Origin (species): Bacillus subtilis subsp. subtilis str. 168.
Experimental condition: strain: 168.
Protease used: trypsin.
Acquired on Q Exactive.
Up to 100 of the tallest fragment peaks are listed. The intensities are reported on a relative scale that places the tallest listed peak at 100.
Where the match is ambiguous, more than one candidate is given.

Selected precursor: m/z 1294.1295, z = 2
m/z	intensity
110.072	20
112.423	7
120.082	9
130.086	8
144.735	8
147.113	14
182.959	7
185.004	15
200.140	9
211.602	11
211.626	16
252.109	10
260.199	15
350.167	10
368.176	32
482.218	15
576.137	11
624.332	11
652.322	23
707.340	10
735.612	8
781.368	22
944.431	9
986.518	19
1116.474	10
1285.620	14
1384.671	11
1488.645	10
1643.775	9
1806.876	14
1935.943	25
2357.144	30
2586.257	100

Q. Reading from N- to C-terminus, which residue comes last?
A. Lysine (K).

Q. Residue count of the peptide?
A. It has 22 residues.

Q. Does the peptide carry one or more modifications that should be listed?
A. The answer is no.

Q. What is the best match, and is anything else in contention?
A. MVHNGIEYGDMQLISESYFILK
Estimated probability: 0.99

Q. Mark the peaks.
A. 147.113 -> y1, 260.199 -> y2, 986.518 -> y8, 1806.876 -> y15, 1935.943 -> y16, 2357.144 -> y20, 368.176 -> b3, 482.218 -> b4, 652.322 -> b6, 781.368 -> b7, 944.431 -> b8, 1116.474 -> b10, 1488.645 -> b13, 130.086 -> y1-17, 350.167 -> b3-18, 624.332 -> a6, 1285.620 -> prec-17(2+), 252.109 -> int. HN, 110.072 -> H immonium, 120.082 -> F immonium

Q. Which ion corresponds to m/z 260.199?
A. Peak m/z 260.199 -> y2: the last 2 residues (LK), charge 1+.

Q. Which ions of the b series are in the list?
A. b3, b4, b6, b7, b8, b10 and b13.

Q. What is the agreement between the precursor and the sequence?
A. We calculate m/z 1294.1322, so the error is -2.1 ppm.